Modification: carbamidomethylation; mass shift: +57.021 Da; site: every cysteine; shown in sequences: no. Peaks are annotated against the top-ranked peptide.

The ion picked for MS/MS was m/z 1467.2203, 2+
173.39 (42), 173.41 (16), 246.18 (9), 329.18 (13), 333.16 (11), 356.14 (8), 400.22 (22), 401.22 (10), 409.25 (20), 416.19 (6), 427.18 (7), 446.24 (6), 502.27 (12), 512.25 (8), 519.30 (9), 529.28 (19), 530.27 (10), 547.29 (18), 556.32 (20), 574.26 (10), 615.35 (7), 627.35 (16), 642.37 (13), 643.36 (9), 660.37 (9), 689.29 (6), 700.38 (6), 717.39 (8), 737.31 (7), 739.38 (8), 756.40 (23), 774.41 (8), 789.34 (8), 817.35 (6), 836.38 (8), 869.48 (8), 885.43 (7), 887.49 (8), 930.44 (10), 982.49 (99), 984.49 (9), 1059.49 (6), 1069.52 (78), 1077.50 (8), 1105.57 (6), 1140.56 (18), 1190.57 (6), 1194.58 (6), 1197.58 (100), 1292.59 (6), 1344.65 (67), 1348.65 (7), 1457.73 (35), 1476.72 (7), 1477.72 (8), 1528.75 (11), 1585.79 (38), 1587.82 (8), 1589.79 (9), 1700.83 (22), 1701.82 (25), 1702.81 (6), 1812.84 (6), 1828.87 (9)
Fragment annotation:
246.18,y2
409.25,y3
556.32,y4
627.35,y5
756.40,y6
885.43,y7
982.49,y8
1069.52,y9
1140.56,y10
1197.58,y11
1344.65,y12
1457.73,y13
1528.75,y14
1585.79,y15
1700.83,y16
1828.87,y17
329.18,b3
400.22,b4
547.29,b5
660.37,b6
717.39,b7
774.41,b8
887.49,b9
1105.57,b10
1348.65,b12
1476.72,b14
1589.79,b15
529.28,b5-H2O
530.27,b5-NH3
642.37,b6-H2O
519.30,a5
333.16,int. NAF
356.14,int. PEE
427.18,int. PEEA
446.24,int. LNAF
574.26,int. PEEAF
737.31,int. PEEAFY
1477.72,b14 isotope
1701.82,y16 isotope
Best hit: TLNAFLGGLW(diox)QDGALFGASPEEAFYVK - probable
PTMs: dioxidation on W10
Chemical formula: C137H197N31O41
Calculated mass: 2932.4283 Da
Error: -0.8 ppm
Cleavages seen: 23 of 26
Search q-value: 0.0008
Protein's organism: Ferrimicrobium acidiphilum
Precursor neutral mass: 2932.426 Da
Order taken from the database: T1-N3, V26-K27

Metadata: The sample was taken from Ferrimicrobium acidiphilum DSM 19497. Recorded for this sample: run type: fraction series; strain: DSM 19497; material: cells; fraction: basic reverse phase fraction 06. The protease here was trypsin. Instrument and fragmentation method: Orbitrap Fusion, HCD.